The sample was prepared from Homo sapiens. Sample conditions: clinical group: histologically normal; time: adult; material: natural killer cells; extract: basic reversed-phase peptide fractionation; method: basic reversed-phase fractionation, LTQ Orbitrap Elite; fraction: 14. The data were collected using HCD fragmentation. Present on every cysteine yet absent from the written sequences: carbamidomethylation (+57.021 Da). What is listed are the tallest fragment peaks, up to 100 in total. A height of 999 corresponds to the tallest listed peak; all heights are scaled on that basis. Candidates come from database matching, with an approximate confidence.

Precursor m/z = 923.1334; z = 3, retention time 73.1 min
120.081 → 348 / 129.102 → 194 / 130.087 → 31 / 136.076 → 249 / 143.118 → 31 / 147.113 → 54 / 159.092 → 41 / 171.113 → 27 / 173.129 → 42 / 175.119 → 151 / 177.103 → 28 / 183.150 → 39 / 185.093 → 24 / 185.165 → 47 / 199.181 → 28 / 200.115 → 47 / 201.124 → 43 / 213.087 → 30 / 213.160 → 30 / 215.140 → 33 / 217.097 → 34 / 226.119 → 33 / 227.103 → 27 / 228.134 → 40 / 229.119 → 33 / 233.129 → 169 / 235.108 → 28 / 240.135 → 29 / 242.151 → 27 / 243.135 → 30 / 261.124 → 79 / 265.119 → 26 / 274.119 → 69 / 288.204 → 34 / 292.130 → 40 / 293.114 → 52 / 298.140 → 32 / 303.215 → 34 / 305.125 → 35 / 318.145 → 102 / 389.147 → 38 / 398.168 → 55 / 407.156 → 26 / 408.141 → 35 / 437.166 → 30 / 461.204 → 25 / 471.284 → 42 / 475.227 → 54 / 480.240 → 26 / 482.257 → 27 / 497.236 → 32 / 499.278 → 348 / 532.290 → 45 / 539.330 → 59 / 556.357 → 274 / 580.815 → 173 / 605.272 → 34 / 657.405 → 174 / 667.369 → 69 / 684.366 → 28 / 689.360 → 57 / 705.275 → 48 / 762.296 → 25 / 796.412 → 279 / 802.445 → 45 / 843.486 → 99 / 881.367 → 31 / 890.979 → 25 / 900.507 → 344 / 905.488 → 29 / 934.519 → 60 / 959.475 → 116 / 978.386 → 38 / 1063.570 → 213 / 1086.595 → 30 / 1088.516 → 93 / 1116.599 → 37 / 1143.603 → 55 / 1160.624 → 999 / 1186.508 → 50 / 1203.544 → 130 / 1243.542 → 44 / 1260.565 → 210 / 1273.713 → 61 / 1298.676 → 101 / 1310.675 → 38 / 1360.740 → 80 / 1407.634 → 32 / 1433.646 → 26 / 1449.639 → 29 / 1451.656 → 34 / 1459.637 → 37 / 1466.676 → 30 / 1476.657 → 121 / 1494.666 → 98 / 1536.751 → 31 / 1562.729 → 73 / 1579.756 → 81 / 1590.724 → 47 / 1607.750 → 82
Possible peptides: {"[Carbamyl]-RWLPAEYEDGFSLPYGWTPGVKR": "99%"}
Mods: carbamylation on the N-terminus
Calculated mass: 2766.3554 Da
Mass error: +8.3 ppm
Share of listed intensity explained: 77%
Cleavages seen: 18 of 22
Source protein: Myeloperoxidase (MPO, P05164)
Location: 197-219
Species: Homo sapiens
Matched peaks:
- 120.081: F immonium
- 136.076: Y immonium
- 159.092: W immonium
- 173.129: internal SL-CO
- 175.119: y1
- 200.115: b1
- 201.124: internal SL
- 217.097: internal FS-H2O
- 233.129: internal PY-CO
- 235.108: internal FS
- 261.124: internal PY
- 265.119: internal EY-CO
- 274.119: internal GFS-H2O
- 292.130: internal GFS
- 293.114: internal EY
- 298.140: internal PAE
- 303.215: y2
- 318.145: internal PYG
- 407.156: internal DGFS
- 408.141: internal YED
- 461.204: internal PAEY
- 471.284: a3
- 480.240: b7++
- 499.278: b3
- 532.290: y9++
- 539.330: y5-NH3
- 556.357: y5
- 580.815: y10++
- 605.272: internal PYGWT
- 657.405: y6
- 667.369: b5
- 705.275: internal PAEYED
- 796.412: b6
- 843.486: y7
- 900.507: y8
- 959.475: b7
- 1063.570: y9
- 1088.516: b8
- 1143.603: y10-NH3
- 1160.624: y10
- 1186.508: b9-NH3
- 1203.544: b9
- 1243.542: b10-NH3
- 1260.565: b10
- 1273.713: y11
- 1360.740: y12
- 1407.634: b11
- 1466.676: a12
- 1476.657: b12-H2O
- 1494.666: b12
- 1579.756: a13
- 1590.724: b13-NH3
- 1607.750: b13